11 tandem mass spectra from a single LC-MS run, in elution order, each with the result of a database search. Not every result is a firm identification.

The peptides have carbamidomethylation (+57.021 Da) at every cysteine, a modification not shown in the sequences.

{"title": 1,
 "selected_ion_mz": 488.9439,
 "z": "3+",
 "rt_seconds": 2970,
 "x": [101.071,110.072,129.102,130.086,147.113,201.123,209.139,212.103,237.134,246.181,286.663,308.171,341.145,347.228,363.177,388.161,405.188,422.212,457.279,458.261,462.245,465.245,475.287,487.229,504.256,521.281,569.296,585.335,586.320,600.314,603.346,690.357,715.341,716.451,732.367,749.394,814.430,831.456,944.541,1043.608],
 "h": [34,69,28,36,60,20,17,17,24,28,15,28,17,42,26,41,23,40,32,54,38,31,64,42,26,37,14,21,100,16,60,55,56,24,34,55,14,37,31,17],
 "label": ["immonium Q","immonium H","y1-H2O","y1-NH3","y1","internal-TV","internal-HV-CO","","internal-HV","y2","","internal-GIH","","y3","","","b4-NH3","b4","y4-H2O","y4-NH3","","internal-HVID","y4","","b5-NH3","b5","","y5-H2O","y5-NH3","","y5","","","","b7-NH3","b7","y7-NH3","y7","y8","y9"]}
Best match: NGIHVIDLQQTVK
Match probability: 99%
Runners-up: -

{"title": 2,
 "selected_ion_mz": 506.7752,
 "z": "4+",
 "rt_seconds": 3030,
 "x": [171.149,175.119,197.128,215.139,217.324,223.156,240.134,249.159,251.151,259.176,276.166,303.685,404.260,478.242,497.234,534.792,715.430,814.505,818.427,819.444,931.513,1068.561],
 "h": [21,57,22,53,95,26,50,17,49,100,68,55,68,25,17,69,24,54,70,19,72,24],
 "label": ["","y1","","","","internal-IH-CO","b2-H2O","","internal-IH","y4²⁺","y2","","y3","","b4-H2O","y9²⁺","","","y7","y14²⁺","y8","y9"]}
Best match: EKEQSQLIHLADDLKTR
Match probability: 99%
Runners-up: -

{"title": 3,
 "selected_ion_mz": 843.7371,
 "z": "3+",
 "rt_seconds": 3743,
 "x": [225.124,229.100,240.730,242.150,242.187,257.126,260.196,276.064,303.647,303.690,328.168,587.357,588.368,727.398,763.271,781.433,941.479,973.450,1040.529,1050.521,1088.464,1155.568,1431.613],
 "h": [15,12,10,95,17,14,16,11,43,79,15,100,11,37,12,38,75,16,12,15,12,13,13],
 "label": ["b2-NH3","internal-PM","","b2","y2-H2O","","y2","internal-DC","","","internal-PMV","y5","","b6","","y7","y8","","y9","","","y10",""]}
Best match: IQIKDEPAGFDCDVCGHPMVIK
Match probability: 90%
Runners-up: -

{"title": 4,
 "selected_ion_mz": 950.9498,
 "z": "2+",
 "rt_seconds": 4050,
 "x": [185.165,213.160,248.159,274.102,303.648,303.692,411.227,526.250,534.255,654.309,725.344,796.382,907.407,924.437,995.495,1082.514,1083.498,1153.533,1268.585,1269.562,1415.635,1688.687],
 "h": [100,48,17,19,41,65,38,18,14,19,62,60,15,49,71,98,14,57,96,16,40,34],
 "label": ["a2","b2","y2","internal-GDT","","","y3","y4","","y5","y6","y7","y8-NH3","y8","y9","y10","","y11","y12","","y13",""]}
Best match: LVGDTFDASAQAAQDYTK
Match probability: 99%
Runners-up: -

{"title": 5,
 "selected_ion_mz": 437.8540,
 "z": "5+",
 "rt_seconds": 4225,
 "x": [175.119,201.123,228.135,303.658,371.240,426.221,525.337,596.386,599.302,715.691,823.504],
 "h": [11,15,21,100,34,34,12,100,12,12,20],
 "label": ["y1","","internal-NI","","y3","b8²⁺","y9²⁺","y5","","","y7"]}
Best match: KTHGAIENIGDLLNIPKPVR
Match probability: 90%
Runners-up: -

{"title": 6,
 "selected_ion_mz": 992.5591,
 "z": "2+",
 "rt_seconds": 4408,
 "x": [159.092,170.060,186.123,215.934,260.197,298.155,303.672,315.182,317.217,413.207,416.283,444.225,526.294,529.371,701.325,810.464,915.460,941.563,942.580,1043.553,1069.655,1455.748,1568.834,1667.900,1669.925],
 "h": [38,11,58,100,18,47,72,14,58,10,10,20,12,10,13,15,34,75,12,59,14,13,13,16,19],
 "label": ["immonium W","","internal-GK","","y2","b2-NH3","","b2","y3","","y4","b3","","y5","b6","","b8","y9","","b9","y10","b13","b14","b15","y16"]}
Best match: WKEGAETLKPSLDLVGKI
Match probability: 99%
Runners-up: -

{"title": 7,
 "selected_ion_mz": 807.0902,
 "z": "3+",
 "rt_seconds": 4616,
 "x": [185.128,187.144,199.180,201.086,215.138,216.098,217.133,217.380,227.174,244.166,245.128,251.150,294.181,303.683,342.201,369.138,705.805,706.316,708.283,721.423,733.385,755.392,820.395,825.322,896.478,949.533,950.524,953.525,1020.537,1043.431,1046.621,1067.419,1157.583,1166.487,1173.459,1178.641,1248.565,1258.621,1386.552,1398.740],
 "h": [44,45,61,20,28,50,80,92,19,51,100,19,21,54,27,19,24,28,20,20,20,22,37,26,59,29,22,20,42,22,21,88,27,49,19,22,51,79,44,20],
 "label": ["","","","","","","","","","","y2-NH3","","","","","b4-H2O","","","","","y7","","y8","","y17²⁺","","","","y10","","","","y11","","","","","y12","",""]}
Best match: EGAEQIVAIHITHSLSGTLEASR
Match probability: 60%
Runners-up: something unlisted - 40%

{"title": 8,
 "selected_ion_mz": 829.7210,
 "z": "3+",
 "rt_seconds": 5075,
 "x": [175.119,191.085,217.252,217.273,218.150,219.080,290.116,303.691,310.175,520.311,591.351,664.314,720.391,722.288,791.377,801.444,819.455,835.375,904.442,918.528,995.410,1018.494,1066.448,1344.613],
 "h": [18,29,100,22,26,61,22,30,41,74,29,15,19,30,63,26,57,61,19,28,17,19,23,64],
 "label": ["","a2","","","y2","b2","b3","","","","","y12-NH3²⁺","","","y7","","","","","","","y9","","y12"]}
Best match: SMAYSLTFQNPNDNLTDEEVAK
Match probability: 90%
Runners-up: -

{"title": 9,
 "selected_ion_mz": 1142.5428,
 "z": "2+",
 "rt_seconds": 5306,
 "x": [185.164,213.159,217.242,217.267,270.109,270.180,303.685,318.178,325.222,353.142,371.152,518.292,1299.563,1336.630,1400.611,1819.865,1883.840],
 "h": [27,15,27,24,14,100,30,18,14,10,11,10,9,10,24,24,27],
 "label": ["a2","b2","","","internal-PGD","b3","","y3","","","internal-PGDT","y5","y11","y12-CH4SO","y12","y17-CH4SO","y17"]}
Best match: VIGMPGDTITYENDM[Oxidation]LSINGK
Match probability: 90%
Runners-up: -

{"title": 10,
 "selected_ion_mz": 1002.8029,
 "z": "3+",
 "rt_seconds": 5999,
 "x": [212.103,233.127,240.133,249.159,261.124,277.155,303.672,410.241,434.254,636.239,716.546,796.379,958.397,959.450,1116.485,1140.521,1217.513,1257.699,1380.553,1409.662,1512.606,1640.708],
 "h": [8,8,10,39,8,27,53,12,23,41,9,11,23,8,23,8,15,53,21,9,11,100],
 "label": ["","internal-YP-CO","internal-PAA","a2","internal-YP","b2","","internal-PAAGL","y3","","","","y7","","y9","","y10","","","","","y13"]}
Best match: IYYPAAGLSTDTIPYYTSAYDMDMRK
Match probability: 60%
Runners-up: something unlisted - 40%

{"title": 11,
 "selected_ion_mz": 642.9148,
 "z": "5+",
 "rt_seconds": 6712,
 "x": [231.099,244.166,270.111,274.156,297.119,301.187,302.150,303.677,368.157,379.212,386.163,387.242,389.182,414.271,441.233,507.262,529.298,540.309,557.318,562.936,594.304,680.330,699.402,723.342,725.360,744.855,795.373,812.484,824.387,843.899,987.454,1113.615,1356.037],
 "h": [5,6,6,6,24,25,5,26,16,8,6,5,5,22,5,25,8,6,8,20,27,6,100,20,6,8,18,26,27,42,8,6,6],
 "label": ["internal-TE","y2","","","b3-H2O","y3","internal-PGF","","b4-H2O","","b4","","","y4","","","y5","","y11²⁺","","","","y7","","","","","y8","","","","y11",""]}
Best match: EANAFADYTEVKDTEGAAVDPGFLGLDIGPK
Match probability: 90%
Runners-up: -

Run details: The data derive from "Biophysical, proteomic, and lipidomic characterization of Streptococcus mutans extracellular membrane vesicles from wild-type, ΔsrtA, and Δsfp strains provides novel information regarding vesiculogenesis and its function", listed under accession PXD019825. In terms of species, the sample is from Streptococcus mutans serotype C. Bligh and Dyer protein extraction, trypsin/Lys-C digestion, nanoLC on C18 with a 260 min gradient, Q Exactive HF Orbitrap, label-free, data-dependent acquisition. Digestion of the proteins employed trypsin. Measurements were performed with Q Exactive HF as the instrument.